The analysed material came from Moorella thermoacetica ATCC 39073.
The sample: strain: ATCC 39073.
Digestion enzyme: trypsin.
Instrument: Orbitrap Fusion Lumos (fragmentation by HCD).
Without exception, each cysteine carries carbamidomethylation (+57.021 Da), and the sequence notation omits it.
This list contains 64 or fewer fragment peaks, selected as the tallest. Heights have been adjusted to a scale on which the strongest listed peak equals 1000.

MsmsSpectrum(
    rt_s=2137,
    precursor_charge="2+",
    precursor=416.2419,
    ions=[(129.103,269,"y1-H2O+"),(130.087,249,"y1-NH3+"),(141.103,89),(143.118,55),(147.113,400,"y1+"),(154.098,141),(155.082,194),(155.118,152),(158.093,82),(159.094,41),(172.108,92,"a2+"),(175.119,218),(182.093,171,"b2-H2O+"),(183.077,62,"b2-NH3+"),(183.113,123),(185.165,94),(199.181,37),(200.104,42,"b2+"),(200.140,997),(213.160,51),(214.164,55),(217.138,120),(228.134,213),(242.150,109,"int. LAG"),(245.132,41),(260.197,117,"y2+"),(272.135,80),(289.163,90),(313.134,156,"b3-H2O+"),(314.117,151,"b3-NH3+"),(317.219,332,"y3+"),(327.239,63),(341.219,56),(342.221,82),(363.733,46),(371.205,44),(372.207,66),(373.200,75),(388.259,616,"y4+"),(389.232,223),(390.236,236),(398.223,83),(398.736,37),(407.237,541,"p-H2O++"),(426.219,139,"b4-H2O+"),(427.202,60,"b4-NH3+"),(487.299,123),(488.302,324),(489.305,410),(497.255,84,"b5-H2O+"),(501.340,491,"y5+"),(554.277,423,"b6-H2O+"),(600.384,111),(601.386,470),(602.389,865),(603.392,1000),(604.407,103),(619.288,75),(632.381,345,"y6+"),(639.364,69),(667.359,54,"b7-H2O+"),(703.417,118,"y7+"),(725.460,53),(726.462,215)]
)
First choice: QAMLAGLK
ID confidence: 0.99
PTMs: none
Calculated monoisotopic mass: 830.4684 Da
Explained intensity: 39%
Cleavages seen: 7 of 7
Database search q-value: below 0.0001
From protein: Protein translocase subunit yajC (Moth_1693, Q2RHU4)
Position in protein: 34-41
Species: Moorella thermoacetica
Observed mass: 830.469 Da
Order taken from the database: none